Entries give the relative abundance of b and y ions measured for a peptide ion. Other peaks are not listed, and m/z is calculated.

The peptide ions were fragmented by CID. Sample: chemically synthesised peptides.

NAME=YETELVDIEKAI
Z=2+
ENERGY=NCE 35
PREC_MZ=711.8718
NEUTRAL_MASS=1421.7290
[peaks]
203.139 (rel. 20) <y2>
293.113 (rel. 140) <b2>
331.234 (rel. 90) <y3>
394.161 (rel. 40) <b3>
460.277 (rel. 130) <y4>
523.203 (rel. 80) <b4>
565.819 (rel. 40) <y10²⁺>
573.361 (rel. 130) <y5>
610.806 (rel. 100) <b10²⁺>
630.340 (rel. 20) <y11²⁺>
636.288 (rel. 160) <b5>
646.324 (rel. 1000) <b11²⁺>
688.388 (rel. 570) <y6>
735.356 (rel. 340) <b6>
787.456 (rel. 270) <y7>
850.383 (rel. 120) <b7>
900.540 (rel. 140) <y8>
963.467 (rel. 160) <b8>
1029.583 (rel. 70) <y9>
1092.510 (rel. 200) <b9>
1130.630 (rel. 340) <y10>
1220.604 (rel. 220) <b10>
1291.642 (rel. 240) <b11>
END

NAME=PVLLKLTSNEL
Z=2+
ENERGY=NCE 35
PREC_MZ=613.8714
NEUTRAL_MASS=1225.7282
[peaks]
197.128 (rel. 214) <b2>
261.145 (rel. 83) <y2>
276.199 (rel. 24) <b5²⁺>
310.213 (rel. 190) <b3>
332.741 (rel. 12) <b6²⁺>
375.187 (rel. 107) <y3>
383.265 (rel. 36) <b7²⁺>
402.727 (rel. 24) <y7²⁺>
423.297 (rel. 262) <b4>
426.781 (rel. 71) <b8²⁺>
459.269 (rel. 60) <y8²⁺>
462.219 (rel. 274) <y4>
483.803 (rel. 167) <b9²⁺>
515.811 (rel. 119) <y9²⁺>
548.324 (rel. 1000) <b10²⁺>
551.392 (rel. 190) <b5>
563.267 (rel. 310) <y5>
565.345 (rel. 238) <y10²⁺>
664.476 (rel. 214) <b6>
676.351 (rel. 143) <y6>
765.523 (rel. 428) <b7>
804.446 (rel. 357) <y7>
852.555 (rel. 333) <b8>
917.530 (rel. 286) <y8>
966.598 (rel. 333) <b9>
1030.614 (rel. 762) <y9>
1095.641 (rel. 60) <b10>
1129.683 (rel. 60) <y10>
END

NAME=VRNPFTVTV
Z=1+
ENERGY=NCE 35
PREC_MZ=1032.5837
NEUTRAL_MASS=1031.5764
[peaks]
370.220 (rel. 90) <b3>
614.341 (rel. 30) <b5>
663.371 (rel. 80) <y6>
715.389 (rel. 40) <b6>
814.457 (rel. 100) <b7>
915.505 (rel. 110) <b8>
933.515 (rel. 1000) <y8>
END

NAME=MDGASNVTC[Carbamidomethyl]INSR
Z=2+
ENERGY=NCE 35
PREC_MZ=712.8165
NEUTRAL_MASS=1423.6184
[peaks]
247.075 (rel. 20) <b2>
262.151 (rel. 40) <y2>
304.096 (rel. 50) <b3>
375.133 (rel. 50) <b4>
376.194 (rel. 160) <y3>
462.165 (rel. 20) <b5>
489.278 (rel. 120) <y4>
525.753 (rel. 20) <y9²⁺>
576.208 (rel. 40) <b6>
589.783 (rel. 60) <y11²⁺>
647.296 (rel. 70) <y12²⁺>
649.309 (rel. 290) <y5>
675.277 (rel. 230) <b7>
750.356 (rel. 1000) <y6>
776.324 (rel. 50) <b8>
849.425 (rel. 180) <y7>
936.355 (rel. 30) <b9>
963.468 (rel. 180) <y8>
1049.439 (rel. 60) <b10>
1050.500 (rel. 300) <y9>
1121.537 (rel. 20) <y10>
1163.482 (rel. 30) <b11>
1178.558 (rel. 40) <y11>
1250.514 (rel. 10) <b12>
END

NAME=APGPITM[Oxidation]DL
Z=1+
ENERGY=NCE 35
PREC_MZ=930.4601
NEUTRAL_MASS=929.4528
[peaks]
394.164 (rel. 60) <y3>
436.255 (rel. 270) <b5>
495.212 (rel. 230) <y4>
537.303 (rel. 100) <b6>
608.296 (rel. 10) <y5>
684.339 (rel. 160) <b7>
705.349 (rel. 360) <y6>
762.370 (rel. 1000) <y7>
799.365 (rel. 430) <b8>
859.423 (rel. 300) <y8>
END

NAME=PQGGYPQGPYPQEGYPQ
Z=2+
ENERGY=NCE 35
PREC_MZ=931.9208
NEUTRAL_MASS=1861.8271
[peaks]
340.162 (rel. 47) <b4>
407.193 (rel. 47) <y3>
464.214 (rel. 35) <y4>
503.225 (rel. 395) <b5>
593.257 (rel. 47) <y5>
600.278 (rel. 23) <b6>
721.315 (rel. 35) <y6>
728.336 (rel. 512) <b7>
785.358 (rel. 140) <b8>
818.368 (rel. 604) <y7>
882.410 (rel. 35) <b9>
981.431 (rel. 12) <y8>
1045.474 (rel. 593) <b10>
1078.484 (rel. 93) <y9>
1135.505 (rel. 442) <y10>
1142.526 (rel. 12) <b11>
1270.585 (rel. 81) <b12>
1360.617 (rel. 546) <y12>
1399.628 (rel. 58) <b13>
1456.649 (rel. 35) <b14>
1523.680 (rel. 35) <y13>
1619.713 (rel. 1000) <b15>
1716.765 (rel. 12) <b16>
END

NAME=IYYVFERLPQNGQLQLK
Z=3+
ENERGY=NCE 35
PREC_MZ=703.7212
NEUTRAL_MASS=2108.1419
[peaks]
277.155 (rel. 110) <b2>
440.218 (rel. 120) <b3>
486.253 (rel. 40) <b7²⁺>
513.291 (rel. 170) <y9²⁺>
539.286 (rel. 80) <b4>
542.795 (rel. 60) <b8²⁺>
569.833 (rel. 40) <y10²⁺>
629.398 (rel. 10) <y5>
647.883 (rel. 80) <y11²⁺>
655.351 (rel. 40) <b10²⁺>
686.355 (rel. 80) <b5>
712.404 (rel. 90) <y12²⁺>
740.883 (rel. 10) <b12²⁺>
785.939 (rel. 590) <y13²⁺>
800.462 (rel. 30) <y7>
815.397 (rel. 20) <b6>
835.473 (rel. 260) <y14²⁺>
917.005 (rel. 1000) <y15²⁺>
925.483 (rel. 10) <b15²⁺>
971.499 (rel. 30) <b7>
982.025 (rel. 20) <b16²⁺>
998.536 (rel. 40) <y16²⁺>
1025.574 (rel. 70) <y9>
1084.583 (rel. 100) <b8>
END

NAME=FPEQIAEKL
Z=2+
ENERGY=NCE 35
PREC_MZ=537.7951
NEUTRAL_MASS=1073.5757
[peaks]
245.128 (rel. 100) <b2>
260.197 (rel. 180) <y2>
374.171 (rel. 70) <b3>
389.239 (rel. 130) <y3>
415.735 (rel. 20) <y7²⁺>
460.277 (rel. 260) <y4>
464.261 (rel. 1000) <y8²⁺>
472.248 (rel. 70) <b8²⁺>
502.230 (rel. 90) <b4>
573.361 (rel. 130) <y5>
615.314 (rel. 190) <b5>
686.351 (rel. 160) <b6>
701.419 (rel. 120) <y6>
815.393 (rel. 490) <b7>
830.462 (rel. 300) <y7>
927.515 (rel. 130) <y8>
943.488 (rel. 140) <b8>
END